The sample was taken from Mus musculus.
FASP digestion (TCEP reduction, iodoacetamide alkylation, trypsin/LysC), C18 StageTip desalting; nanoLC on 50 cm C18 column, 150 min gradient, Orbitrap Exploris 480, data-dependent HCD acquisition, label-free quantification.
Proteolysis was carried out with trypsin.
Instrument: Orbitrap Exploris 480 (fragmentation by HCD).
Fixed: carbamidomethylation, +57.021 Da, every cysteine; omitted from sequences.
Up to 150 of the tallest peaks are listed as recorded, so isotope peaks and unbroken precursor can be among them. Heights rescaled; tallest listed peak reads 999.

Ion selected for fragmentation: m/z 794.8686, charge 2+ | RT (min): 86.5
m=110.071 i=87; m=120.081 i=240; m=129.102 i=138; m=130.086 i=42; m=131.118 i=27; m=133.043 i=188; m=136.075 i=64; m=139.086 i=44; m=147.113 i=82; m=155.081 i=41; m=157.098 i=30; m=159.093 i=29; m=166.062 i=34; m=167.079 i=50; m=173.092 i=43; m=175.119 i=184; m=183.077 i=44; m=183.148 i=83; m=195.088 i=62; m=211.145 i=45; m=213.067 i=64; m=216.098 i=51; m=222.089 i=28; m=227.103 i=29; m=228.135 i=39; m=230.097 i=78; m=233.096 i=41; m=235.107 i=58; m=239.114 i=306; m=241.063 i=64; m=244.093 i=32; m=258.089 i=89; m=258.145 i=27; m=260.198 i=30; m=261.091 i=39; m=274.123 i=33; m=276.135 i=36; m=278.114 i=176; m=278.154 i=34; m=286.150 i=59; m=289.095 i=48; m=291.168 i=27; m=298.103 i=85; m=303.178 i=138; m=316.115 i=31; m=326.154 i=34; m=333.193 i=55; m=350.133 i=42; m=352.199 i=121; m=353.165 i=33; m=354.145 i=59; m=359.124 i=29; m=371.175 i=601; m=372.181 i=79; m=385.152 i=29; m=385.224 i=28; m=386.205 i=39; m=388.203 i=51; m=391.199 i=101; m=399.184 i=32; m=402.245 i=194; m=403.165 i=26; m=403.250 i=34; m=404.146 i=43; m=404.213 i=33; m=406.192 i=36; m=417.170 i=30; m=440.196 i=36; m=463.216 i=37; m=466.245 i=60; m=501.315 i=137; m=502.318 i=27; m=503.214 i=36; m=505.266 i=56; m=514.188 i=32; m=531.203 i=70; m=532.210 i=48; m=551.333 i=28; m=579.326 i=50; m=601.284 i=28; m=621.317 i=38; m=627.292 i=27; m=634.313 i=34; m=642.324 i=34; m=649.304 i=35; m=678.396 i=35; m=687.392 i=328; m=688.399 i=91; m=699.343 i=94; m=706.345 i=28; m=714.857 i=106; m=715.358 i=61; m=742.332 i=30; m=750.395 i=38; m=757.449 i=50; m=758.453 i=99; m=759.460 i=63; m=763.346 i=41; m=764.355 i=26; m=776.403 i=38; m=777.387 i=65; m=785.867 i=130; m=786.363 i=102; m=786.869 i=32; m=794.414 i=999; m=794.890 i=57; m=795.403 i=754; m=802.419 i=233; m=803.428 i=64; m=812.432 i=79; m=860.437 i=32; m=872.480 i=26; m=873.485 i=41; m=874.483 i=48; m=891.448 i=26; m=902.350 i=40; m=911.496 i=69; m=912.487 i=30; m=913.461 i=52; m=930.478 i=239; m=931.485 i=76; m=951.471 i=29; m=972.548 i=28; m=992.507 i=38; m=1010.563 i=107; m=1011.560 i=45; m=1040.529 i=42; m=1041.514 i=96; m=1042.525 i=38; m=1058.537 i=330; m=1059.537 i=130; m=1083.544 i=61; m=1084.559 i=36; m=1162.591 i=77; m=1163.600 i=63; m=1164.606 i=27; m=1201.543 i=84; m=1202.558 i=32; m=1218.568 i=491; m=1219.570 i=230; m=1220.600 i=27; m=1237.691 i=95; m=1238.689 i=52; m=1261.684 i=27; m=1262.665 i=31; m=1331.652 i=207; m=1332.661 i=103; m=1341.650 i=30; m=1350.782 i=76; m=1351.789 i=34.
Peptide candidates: {"CPLCQQDWVVQR": "confident, 99%"}
Modifications: only the fixed ones
Matched intensity: 45%
Bonds covered: 11 of 11
Stretches of unproven order: none
Annotation:
a1	133.043
imm W	159.093
y1	175.119
internal PL-CO	183.148
internal PL	211.145
internal QD-CO	216.098
internal VQ	228.135
a2	230.097
internal QD	244.093
b2	258.089
internal LC	274.123
y2-NH3	286.150
internal CQ	289.095
y2	303.178
b3-H2O	353.165
b3	371.175
b3 M+1	372.181
y3-NH3	385.224
y3	402.245
y3 M+1	403.250
y4	501.315
y4 M+1	502.318
b4	531.203
b4 M+1	532.210
internal PLCQQ	627.292
y5	687.392
y5 M+1	688.399
y11-NH3++	706.345
y11++	714.857
y11++ M+1	715.358
prec-H2O++	785.867
prec-H2O++ M+1	786.363
prec-H2O++ M+2	786.869
y6	802.419
y6 M+1	803.428
b7	902.350
y7-NH3	913.461
y7	930.478
y7 M+1	931.485
y8-H2O	1040.529
y8-NH3	1041.514
y8-NH3 M+1	1042.525
y8	1058.537
y8 M+1	1059.537
y9-NH3	1201.543
y9	1218.568
y9 M+1	1219.570
y10	1331.652
y10 M+1	1332.661